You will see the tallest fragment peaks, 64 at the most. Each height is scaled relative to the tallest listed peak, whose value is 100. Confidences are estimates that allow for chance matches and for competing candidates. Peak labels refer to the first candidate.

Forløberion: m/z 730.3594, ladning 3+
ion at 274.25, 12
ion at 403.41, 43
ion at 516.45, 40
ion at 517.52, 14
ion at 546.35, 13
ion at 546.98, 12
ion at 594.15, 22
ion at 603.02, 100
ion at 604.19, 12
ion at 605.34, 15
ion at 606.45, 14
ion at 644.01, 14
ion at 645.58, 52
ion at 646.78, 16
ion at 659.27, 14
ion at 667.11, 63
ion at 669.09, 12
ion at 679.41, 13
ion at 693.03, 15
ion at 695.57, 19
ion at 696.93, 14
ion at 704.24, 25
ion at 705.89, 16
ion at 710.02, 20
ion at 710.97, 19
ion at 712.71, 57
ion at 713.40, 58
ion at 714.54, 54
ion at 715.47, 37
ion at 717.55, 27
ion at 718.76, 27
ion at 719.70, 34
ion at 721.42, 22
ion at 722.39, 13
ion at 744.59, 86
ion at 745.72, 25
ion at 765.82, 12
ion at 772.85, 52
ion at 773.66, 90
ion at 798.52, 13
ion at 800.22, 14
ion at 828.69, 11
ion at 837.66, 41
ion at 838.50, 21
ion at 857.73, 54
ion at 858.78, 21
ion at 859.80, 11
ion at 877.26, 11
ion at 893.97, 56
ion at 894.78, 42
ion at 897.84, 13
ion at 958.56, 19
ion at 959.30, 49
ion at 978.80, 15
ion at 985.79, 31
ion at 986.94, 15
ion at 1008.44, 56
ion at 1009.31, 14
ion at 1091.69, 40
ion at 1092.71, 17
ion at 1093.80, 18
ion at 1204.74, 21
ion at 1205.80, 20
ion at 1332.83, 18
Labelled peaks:
| m/z | ion |
|---|---|
| 274.25 | y2 |
| 403.41 | y3 |
| 516.45 | y4 |
| 517.52 | y4 M+1 |
| 546.35 | b9 2+ |
| 594.15 | b10-H2O 2+ |
| 603.02 | b10 2+ |
| 605.34 | b5 |
| 645.58 | y5 |
| 667.11 | b11 2+ |
| 744.59 | y6 |
| 745.72 | y6 M+1 |
| 772.85 | b13 2+ |
| 828.69 | b14-H2O 2+ |
| 837.66 | b14 2+ |
| 857.73 | y7 |
| 858.78 | y7 M+1 |
| 893.97 | b15 2+ |
| 958.56 | b16 2+ |
| 985.79 | y8 |
| 986.94 | y8 M+1 |
| 1008.44 | b17 2+ |
| 1091.69 | b9 |
| 1092.71 | b9 M+1 |
| 1204.74 | b10 |
| 1205.80 | b10 M+1 |
| 1332.83 | b11 |
Suggested sequence: QDM(ox)VDDEELLQLVELEVR
Confidence: high, 99%
Mods: oxidation on M3
Formula: C92H153N23O36S
Precursor error: -0.3 ppm
Backbone bonds with an ion: 10 of 17
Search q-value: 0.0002
Taxon: Selaginella moellendorffii

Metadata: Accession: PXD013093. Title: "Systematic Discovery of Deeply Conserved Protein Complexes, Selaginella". Biological source: Selaginella moellendorffii. Recorded for this sample: run type: fraction series; material: green tissue; extract: native protein extract, size exclusion chromatography; fraction: SEC fraction 12. Digestion of the proteins employed trypsin. The mass spectrometer used for acquisition was Orbitrap Fusion Lumos. The fragment scans are low resolution (about ±0.5 m/z).